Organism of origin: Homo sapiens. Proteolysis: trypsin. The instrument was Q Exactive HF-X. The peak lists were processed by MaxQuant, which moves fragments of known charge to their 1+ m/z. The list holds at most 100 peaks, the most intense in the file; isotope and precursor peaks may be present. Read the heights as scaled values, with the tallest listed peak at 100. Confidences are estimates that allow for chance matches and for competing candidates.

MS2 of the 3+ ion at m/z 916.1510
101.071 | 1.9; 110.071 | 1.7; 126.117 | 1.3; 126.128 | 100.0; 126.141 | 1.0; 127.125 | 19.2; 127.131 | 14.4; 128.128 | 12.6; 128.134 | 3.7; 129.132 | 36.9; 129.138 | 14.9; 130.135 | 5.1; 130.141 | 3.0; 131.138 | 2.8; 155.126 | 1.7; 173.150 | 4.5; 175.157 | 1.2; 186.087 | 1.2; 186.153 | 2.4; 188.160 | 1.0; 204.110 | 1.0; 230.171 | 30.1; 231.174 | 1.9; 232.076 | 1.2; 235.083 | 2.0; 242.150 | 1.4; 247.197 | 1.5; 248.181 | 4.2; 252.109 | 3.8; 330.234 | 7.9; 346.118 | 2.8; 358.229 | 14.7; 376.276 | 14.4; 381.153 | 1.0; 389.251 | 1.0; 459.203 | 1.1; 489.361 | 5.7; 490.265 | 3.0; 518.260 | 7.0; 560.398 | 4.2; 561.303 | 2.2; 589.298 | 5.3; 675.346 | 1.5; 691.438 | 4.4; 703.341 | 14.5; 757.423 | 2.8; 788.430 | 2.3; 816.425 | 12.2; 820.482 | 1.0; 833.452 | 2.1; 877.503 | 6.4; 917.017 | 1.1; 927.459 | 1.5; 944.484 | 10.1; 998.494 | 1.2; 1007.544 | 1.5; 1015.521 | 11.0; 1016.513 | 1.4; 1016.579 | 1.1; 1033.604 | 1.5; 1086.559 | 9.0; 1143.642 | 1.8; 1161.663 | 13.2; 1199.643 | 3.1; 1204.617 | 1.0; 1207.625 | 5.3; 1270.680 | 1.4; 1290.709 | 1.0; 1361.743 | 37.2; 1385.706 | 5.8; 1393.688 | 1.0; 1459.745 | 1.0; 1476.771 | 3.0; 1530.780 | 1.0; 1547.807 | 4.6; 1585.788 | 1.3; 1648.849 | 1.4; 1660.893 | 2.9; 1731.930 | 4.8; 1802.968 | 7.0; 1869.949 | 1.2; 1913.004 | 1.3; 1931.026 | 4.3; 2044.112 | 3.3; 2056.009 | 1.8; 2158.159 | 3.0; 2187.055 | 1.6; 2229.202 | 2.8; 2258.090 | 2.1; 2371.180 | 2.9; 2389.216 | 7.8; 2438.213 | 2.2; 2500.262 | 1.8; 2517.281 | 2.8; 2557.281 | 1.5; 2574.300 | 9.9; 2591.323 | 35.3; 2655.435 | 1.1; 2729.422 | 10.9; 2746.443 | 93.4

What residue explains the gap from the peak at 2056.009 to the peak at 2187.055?
gap=131.046; residue=methionine (M); residue mass=131.040

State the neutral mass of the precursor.
From (m/z − 1.00728) × 3 we get 2745.431 Da.

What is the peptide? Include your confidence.
- (+229.16)-QC(+57.02)ANLQAAIADAEQRGEMALK(+229.16) [almost certain, 99%]

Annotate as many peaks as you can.
126.13: reporter, 2746.44: prec, 1361.74: y10, 129.13: reporter, 230.17: cleaved tag, 127.13: reporter, 129.14: reporter, 358.23: b1, 703.34: b4, 127.13: reporter, 376.28: y1, 1161.66: y8, 128.13: reporter, 816.43: b5, 1015.52: b7, 944.48: b6, 1086.56: b8, 330.23: a1, 2389.22: y20, 518.26: b2, 1802.97: y15, 877.50: y6, 1385.71: b11, 489.36: y2, 589.30: b3, 130.14: reporter, 1731.93: y14, 1547.81: y12, 691.44: y4, 1931.03: y16, 560.40: y3, 128.13: reporter, 2044.11: y17, 1199.64: b9, 130.14: reporter, 2158.16: y18, 1476.77: y11, 490.27: a2, 2371.18: b20, 1660.89: y13, 346.12: int C(+57.02)AN, 131.14: reporter, 2229.20: y19, 788.43: a5, 561.30: a3, 2258.09: b19, 231.17: cleaved tag 13C, 101.07: Q immonium, 2056.01: b17, 2187.06: b18, 927.46: b6-NH3, 1033.60: y7, 675.35: a4, 1270.68: b10, 242.15: int LQ, 1913.00: y16-H2O, 126.12: reporter, 1585.79: b13, 232.08: int C(+57.02)A, 186.09: int AN, 1869.95: b15, 998.49: b7-NH3, 1016.58: y7-NH3, 459.20: int C(+57.02)ANL, 1290.71: y9, 1530.78: y12-NH3, 1459.75: y11-NH3, 820.48: y5

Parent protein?
Keratin, type II cytoskeletal 6A (KRT6A, P02538), residues 401 to 421 (other genes whose proteins hold it: 1).